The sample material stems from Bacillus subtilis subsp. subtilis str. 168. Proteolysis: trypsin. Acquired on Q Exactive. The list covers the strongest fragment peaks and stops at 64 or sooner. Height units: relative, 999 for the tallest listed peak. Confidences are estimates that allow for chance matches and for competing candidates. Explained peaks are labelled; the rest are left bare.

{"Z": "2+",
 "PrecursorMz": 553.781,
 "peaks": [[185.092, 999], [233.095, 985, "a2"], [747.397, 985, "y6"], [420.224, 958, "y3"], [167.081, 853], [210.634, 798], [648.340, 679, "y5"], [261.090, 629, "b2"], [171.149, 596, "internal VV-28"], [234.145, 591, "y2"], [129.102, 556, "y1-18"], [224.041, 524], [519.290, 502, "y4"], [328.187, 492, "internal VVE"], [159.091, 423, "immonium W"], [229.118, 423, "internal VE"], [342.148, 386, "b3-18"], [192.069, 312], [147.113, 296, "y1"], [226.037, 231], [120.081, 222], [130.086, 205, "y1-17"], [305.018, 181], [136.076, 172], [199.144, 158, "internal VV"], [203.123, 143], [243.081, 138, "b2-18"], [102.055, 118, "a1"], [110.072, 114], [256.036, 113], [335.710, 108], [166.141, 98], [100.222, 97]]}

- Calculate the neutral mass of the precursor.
  1105.547 Da, obtained as 2 × (m/z − 1.00728).

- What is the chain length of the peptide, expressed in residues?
  Length: 9 residues.

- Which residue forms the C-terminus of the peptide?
  Lysine, i.e. K.

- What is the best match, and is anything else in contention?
  * EMVVEVWSK, 0.99

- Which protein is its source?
  tRNA-2-methylthio-N(6)-dimethylallyladenosine synthase (miaB, O31778), residues 187 to 195.

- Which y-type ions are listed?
  y1, y2, y3, y4, y5 and y6.

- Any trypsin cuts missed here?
  Missed sites: 0.

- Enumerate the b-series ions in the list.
  b2.